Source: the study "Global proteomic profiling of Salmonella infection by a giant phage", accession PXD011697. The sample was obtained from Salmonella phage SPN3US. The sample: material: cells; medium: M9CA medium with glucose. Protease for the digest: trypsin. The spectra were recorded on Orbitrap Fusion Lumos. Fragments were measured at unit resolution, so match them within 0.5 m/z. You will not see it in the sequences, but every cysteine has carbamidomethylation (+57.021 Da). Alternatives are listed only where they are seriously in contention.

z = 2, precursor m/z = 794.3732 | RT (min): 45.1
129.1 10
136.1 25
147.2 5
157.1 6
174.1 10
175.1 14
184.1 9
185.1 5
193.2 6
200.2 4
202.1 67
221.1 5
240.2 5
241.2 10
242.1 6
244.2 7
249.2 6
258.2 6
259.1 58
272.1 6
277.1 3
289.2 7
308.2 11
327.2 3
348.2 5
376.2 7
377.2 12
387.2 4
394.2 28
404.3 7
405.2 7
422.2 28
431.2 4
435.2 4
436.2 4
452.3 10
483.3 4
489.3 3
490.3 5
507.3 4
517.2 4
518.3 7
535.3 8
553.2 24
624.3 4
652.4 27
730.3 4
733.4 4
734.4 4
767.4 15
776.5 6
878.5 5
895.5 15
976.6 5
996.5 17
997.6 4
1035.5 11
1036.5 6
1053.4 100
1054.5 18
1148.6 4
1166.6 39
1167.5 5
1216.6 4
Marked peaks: 175.1 -> y1, 289.2 -> y2, 452.3 -> y3, 553.2 -> y4, 652.4 -> y5, 767.4 -> y6, 895.5 -> y7, 996.5 -> y8, 1053.4 -> y9, 1166.6 -> y10, 202.1 -> b2, 259.1 -> b3, 422.2 -> b4, 1035.5 -> b10, 157.1 -> y1-H2O, 272.1 -> y2-NH3, 435.2 -> y3-NH3, 1148.6 -> y10-H2O, 184.1 -> b2-H2O, 241.2 -> b3-H2O, 404.3 -> b4-H2O, 405.2 -> b4-NH3, 517.2 -> b5-H2O, 518.3 -> b5-NH3, 174.1 -> a2, 394.2 -> a4, 507.3 -> a5, 136.1 -> Imm-Y, 997.6 -> y8 iso1, 1054.5 -> y9 iso1, 1167.5 -> y10 iso1
Leading candidate: NSGYIGTQDVTYNR [high, 99%]
Modifications: none
Theoretical neutral mass: 1586.7325 Da
Share of listed intensity explained: 77%
Backbone bonds with an ion: 12 of 13
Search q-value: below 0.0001
Protein: Virion structural protein (SPN3US_0141, G5DEN4)
Location: 56-69
Precursor neutral mass: 1586.732 Da